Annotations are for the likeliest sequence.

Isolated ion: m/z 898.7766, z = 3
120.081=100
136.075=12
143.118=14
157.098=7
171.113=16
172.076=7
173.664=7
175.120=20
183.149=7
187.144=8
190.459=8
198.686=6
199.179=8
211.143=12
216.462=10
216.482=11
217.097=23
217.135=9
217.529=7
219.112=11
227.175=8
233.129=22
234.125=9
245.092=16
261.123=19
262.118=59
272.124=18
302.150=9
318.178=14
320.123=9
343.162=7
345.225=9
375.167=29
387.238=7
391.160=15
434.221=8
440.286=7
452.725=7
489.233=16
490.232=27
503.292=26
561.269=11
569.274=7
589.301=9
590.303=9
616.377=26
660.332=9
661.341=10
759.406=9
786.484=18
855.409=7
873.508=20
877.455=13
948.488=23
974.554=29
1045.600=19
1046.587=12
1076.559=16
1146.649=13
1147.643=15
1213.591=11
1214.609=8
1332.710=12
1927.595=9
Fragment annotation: {"imm. F": 120.08, "imm. Y": 136.08, "y1+": 175.12, "a2+": 234.13, "b2-NH3+": 245.09, "b2+": 262.12, "PYN internal": 375.17, "y3+": 434.22, "PIYD internal": 489.23, "y8+": 877.46, "y9+": 948.49, "y10+": 1076.56, "y11+": 1213.59}
Ranked matches:
#1 FNLPYNPIYDLMHQAGVSLSQMR | 0.90
Modifications: none
Elemental formula: C121H184N32O34S2
Calculated mass: 2693.3094 Da
Precursor mass error: -0.5 ppm
Backbone bonds with an ion: 7 of 22
Taxon: Proteus mirabilis
Precursor neutral mass: 2693.308 Da
Order not fixed by the main ion series: F1-N2, L3-M12, G16-S20, Q21-M22

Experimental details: Species in the dataset: Candida albicans and Proteus mirabilis HI4320. The peptides come from proteins digested with trypsin. Data were collected on Q Exactive HF.